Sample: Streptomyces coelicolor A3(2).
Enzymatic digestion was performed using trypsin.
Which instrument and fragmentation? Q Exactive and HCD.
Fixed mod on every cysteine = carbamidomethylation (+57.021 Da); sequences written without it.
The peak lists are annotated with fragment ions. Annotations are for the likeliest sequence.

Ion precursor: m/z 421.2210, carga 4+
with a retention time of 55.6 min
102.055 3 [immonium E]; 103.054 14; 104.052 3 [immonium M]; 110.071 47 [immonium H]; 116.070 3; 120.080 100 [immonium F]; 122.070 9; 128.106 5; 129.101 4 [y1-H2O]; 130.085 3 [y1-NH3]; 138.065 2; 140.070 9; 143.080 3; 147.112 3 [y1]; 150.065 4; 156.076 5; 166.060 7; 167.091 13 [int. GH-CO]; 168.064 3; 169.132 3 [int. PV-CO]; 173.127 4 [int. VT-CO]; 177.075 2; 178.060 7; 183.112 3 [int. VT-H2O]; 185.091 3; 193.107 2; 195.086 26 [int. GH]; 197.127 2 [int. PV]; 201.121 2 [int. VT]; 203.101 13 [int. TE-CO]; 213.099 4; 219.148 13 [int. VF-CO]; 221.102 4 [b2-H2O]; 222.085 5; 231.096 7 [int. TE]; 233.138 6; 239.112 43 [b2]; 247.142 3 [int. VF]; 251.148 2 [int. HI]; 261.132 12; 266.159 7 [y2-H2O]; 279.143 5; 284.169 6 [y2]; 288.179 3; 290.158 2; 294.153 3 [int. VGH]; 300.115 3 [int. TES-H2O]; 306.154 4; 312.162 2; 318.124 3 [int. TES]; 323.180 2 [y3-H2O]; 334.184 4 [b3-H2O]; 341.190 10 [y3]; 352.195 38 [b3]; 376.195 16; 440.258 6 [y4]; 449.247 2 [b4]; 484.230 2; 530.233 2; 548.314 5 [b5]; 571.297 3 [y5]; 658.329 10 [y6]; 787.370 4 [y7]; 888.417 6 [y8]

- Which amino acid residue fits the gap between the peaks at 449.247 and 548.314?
  gap=99.067; residue=valine (V); residue mass=99.068

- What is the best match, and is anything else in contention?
  #1 THIPVFVTESMVGHK | 0.99

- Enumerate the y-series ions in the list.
  y1, y2, y3, y4, y5, y6, y7 and y8.